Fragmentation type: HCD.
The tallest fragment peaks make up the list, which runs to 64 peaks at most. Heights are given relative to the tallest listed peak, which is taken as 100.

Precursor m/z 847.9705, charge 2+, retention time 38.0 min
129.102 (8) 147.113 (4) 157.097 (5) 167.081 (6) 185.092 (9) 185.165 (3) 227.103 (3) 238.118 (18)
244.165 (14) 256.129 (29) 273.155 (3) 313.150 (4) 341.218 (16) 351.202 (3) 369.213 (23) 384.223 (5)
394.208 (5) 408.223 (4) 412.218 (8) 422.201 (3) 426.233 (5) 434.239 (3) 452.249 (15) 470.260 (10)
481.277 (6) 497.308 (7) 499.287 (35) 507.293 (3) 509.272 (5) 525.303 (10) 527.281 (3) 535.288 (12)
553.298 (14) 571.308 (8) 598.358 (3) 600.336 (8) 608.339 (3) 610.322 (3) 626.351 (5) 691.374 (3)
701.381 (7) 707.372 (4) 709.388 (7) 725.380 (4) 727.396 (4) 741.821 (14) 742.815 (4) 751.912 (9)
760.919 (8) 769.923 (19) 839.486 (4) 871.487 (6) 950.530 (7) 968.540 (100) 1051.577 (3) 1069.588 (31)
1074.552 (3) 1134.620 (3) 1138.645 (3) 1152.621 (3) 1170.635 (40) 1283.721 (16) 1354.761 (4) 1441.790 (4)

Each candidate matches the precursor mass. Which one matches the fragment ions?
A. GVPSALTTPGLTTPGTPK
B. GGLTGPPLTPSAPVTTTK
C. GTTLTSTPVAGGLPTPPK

Option A, GVPSALTTPGLTTPGTPK.

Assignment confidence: near certain, 99%
Fragment assignments:
y1+: 147.11
y2+: 244.17
y5+: 499.29
y6+: 600.34
y7+: 701.38
y9+: 871.49
y10+: 968.54
y11+: 1069.59
y12+: 1170.64
y13+: 1283.72
y14+: 1354.76
y15+: 1441.79
y16++: 769.92
b2+: 157.10
b5+: 412.22
b6+: 525.30
b7+: 626.35
b8+: 727.40
y4-H2O+: 384.22
y5-H2O+: 481.28
y10-H2O+: 950.53
y11-H2O+: 1051.58
y12-H2O+: 1152.62
y16-H2O++: 760.92
b5-H2O+: 394.21
b6-H2O+: 507.29
b7-H2O+: 608.34
b8-H2O+: 709.39
a2+: 129.10
a6+: 497.31
a7+: 598.36
internal-PS-H2O: 167.08
internal-PS: 185.09
internal-PSA-H2O: 238.12
internal-PSA: 256.13
internal-PSAL: 369.21
internal-PSALT: 470.26
internal-PSALTT: 571.31